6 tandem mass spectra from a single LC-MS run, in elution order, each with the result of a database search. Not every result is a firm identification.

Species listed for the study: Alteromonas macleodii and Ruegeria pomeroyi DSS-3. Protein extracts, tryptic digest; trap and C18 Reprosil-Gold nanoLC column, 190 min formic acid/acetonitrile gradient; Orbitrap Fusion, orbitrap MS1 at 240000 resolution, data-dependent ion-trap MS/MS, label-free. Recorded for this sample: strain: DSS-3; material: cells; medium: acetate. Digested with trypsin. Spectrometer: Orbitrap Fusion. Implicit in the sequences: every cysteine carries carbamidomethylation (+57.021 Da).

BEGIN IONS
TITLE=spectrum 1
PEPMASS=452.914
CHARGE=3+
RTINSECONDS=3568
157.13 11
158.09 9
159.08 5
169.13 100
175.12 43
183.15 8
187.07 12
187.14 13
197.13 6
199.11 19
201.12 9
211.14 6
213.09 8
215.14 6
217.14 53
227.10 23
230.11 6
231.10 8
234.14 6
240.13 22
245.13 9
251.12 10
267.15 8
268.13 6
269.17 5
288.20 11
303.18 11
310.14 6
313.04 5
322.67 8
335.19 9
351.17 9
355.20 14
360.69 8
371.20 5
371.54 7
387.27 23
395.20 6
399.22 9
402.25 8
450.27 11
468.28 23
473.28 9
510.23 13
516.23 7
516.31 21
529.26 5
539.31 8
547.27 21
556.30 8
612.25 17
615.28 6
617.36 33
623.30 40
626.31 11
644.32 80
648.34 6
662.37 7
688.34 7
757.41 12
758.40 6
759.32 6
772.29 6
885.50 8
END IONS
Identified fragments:
| m/z | ion |
|---|---|
| 217.14 | a2 |
| 234.14 | y2 |
| 245.13 | b2 |
| 310.14 | int(PPD) |
| 322.67 | y6^2+ |
| 335.19 | y3 |
| 355.20 | int(PEK) |
| 371.20 | y10^3+ |
| 371.54 | y10^3+ 13C |
| 468.28 | int(PEKL) |
| 529.26 | y5-H2O |
| 547.27 | y5 |
| 556.30 | y10^2+ |
| 626.31 | y6-H2O |
| 644.32 | y6 |
| 757.41 | y7 |
| 885.50 | y8 |
Ranked matches: {"LMPEKLPPDTSK with an M+1 precursor": 0.90}
Modifications: none; Calculated mass: 1354.7166 Da; Precursor neutral mass: 1355.720 Da (M+1 peak); Stretches of unproven order: L1-M2, P3-E4, P8-D9, S11-K12

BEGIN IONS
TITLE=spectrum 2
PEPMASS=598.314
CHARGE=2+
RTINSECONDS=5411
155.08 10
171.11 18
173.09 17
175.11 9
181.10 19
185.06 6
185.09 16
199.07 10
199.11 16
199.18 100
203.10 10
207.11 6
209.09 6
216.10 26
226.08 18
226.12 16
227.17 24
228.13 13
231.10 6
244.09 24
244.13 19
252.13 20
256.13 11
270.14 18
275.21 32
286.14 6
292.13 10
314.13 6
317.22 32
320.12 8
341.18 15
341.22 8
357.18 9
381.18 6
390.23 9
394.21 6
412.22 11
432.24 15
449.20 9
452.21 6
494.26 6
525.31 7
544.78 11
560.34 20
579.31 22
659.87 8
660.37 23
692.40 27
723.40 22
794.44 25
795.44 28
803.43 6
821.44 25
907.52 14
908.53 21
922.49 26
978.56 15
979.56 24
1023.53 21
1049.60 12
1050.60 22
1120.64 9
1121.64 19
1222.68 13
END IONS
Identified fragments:
| m/z | ion |
|---|---|
| 155.08 | b2-H2O |
| 173.09 | b2 |
| 256.13 | b3-H2O |
| 286.14 | int(DGL) |
| 317.22 | y3 |
| 320.12 | int(FDG) |
| 357.18 | b4-H2O |
| 432.24 | y4 |
| 579.31 | y5 |
| 692.40 | y6 |
| 803.43 | y7-H2O |
| 821.44 | y7 |
| 922.49 | y8 |
| 1023.53 | y9 |
Ranked matches: {"ATTTELFDGLK": 0.99}
Modifications: none; Calculated mass: 1194.6132 Da; Precursor neutral mass: 1194.613 Da; Stretches of unproven order: A1-T2, G9-K11

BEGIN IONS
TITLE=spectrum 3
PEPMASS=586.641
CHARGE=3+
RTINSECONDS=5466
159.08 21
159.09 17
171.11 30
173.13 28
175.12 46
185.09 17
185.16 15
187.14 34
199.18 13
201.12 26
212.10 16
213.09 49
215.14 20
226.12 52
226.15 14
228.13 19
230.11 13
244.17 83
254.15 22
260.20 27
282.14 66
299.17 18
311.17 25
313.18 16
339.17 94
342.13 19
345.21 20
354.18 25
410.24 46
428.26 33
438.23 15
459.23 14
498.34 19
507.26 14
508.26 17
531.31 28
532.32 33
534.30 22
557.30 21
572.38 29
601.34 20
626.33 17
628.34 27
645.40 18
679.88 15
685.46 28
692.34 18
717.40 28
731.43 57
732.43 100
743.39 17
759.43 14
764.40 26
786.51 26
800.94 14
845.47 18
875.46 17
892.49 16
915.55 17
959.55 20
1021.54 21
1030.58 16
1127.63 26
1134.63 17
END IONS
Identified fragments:
| m/z | ion |
|---|---|
| 171.11 | b2 |
| 260.20 | y2 |
| 282.14 | b3-NH3 |
| 299.17 | b3 |
| 572.38 | y5 |
| 685.46 | y6 |
| 786.51 | y7 |
| 915.55 | y8 |
| 1030.58 | y9 |
| 1127.63 | y10 |
Ranked matches: {"AVQTCAPDETLNVVLK": 0.99}
Modifications: only the fixed ones; Calculated mass: 1756.9029 Da; Precursor neutral mass: 1756.901 Da; Stretches of unproven order: A1-V2, T4-A6, N12-V14, L15-K16

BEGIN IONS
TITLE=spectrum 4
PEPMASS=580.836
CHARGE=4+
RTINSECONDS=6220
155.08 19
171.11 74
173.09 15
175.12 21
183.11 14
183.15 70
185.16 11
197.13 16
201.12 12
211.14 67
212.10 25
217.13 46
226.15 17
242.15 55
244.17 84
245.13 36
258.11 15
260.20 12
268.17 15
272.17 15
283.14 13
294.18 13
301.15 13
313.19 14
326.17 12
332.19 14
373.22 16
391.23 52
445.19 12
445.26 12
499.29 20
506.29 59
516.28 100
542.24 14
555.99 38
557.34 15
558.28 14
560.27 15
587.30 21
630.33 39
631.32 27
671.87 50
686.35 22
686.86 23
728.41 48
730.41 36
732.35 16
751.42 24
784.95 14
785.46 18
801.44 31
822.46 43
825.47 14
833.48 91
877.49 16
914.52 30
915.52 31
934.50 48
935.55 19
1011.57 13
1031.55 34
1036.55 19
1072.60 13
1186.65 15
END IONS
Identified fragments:
| m/z | ion |
|---|---|
| 171.11 | b2 |
| 175.12 | y1 |
| 242.15 | b3 |
| 268.17 | int(GLP) |
| 272.17 | y2 |
| 301.15 | int(AATG) |
| 313.19 | b4 |
| 373.22 | y3 |
| 555.99 | y16^3+ |
| 557.34 | y5 |
| 671.87 | y13^2+ |
| 728.41 | y14^2+ |
| 751.42 | y7 |
| 784.95 | y15^2+ |
| 785.46 | b17^2+ |
| 822.46 | y8 |
| 833.48 | y16^2+ |
| 935.55 | y9 |
| 1072.60 | y10 |
| 1186.65 | y11 |
Ranked matches: {"GIAAATGLPLIGVNHLAGHALTPR": 0.99}
Modifications: none; Calculated mass: 2319.3175 Da; Precursor neutral mass: 2319.315 Da; Stretches of unproven order: G1-I2, A5-L8, G12-V13, G18-H19, A20-L21
Likely co-fragmented peptide: MPGFGDLLGQK [z=2] - y3 332.19, y7 730.41, y9 934.50, y10 1031.55

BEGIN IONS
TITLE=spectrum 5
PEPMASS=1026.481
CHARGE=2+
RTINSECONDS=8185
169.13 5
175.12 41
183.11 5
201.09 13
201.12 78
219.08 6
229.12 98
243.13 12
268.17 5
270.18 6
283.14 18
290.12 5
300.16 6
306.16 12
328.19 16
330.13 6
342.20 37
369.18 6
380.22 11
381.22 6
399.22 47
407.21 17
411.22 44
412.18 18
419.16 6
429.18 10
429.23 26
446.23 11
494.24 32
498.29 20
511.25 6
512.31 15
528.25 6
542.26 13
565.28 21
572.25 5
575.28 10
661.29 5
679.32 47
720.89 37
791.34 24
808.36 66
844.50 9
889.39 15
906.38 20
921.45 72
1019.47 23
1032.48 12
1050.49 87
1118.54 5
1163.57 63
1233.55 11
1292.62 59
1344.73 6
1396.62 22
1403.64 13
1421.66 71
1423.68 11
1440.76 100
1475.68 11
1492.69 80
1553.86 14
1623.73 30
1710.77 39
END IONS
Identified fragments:
| m/z | ion |
|---|---|
| 175.12 | y1 |
| 201.09 | int(AE) |
| 201.12 | a2 |
| 219.08 | int(SM) |
| 229.12 | b2 |
| 243.13 | int(EL) |
| 290.12 | int(SMA) |
| 306.16 | y2 |
| 330.13 | int(AEE) |
| 342.20 | b3 |
| 407.21 | y3 |
| 411.22 | b4-H2O |
| 419.16 | int(SMAE) |
| 429.23 | b4 |
| 494.24 | y4 |
| 542.26 | b5-H2O |
| 565.28 | y5 |
| 679.32 | y6 |
| 808.36 | y7 |
| 889.39 | b8 |
| 921.45 | y8 |
| 1032.48 | y9-H2O |
| 1050.49 | y9 |
| 1163.57 | y10 |
| 1292.62 | y11 |
| 1403.64 | y12-H2O |
| 1421.66 | y12 |
| 1492.69 | y13 |
| 1623.73 | y14 |
| 1710.77 | y15 |
Ranked matches: {"DLLSMAEELEIENASTMR": 0.99}
Modifications: none; Calculated mass: 2050.9551 Da; Precursor neutral mass: 2050.947 Da; Stretches of unproven order: D1-L2

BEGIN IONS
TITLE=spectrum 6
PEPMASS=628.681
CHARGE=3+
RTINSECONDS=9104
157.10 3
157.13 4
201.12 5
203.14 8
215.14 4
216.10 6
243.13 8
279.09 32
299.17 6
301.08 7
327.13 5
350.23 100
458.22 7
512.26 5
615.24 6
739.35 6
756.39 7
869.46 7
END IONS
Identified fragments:
| m/z | ion |
|---|---|
| 203.14 | y2 |
| 299.17 | b3 |
| 739.35 | b7-NH3 |
| 756.39 | b7 |
| 869.46 | b8 |
Ranked matches: {"QAVITNELIEIISGAEAL": 0.60}
Precursor neutral mass: 1883.021 Da